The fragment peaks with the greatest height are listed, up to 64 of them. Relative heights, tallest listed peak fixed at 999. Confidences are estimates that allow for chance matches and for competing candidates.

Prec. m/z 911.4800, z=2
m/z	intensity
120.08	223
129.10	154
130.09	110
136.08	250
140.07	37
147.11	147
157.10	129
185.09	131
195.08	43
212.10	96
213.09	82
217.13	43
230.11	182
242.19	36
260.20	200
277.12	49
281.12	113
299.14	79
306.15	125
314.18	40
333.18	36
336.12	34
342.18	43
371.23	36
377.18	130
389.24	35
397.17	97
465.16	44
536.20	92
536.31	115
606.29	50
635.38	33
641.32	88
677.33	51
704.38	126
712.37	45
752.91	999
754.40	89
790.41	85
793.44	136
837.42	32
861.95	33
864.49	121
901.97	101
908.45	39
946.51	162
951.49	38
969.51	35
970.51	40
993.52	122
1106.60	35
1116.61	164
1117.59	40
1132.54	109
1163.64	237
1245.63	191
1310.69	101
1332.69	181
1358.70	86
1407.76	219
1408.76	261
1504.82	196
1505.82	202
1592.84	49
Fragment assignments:
136.08,imm. Y
1332.69,y13
1116.61,y11
946.51,y9
129.10,y1-18
147.11,y1
377.18,b4
306.15,b3
130.09,y1-17
790.41,y7
677.33,y6
606.29,y5
333.18,y3
Ranking:
* AAYALSEGLGVIAC(+57.02)IGEK - high, 99%
Chemical formula: C80H132N20O26S
Monoisotopic mass: 1820.9342 Da
Precursor mass error: +6.2 ppm
Intensity explained: 22%
Bond coverage: 10 of 17
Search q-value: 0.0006
Protein's organism: Arabidopsis thaliana
Precursor neutral mass: 1820.945 Da
Probably mixed in: QTSPPFGLEAGTVFELK [z=2] - b2 230.11, y2 260.20, y3 389.24, y4 536.31, y5 635.38, y8 864.49, y11 1163.64, y13 1407.76

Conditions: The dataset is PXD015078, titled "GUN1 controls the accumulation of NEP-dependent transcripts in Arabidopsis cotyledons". The analysed material came from Arabidopsis thaliana. Conditions of this sample: strain: Col-0; genotype: wild type; material: seedlings (cotyledons); treatment: none (no lincomycin); time: 6 days after sowing; extract: soluble protein fraction. Digestion was done with trypsin. MS/MS acquired on Q Exactive.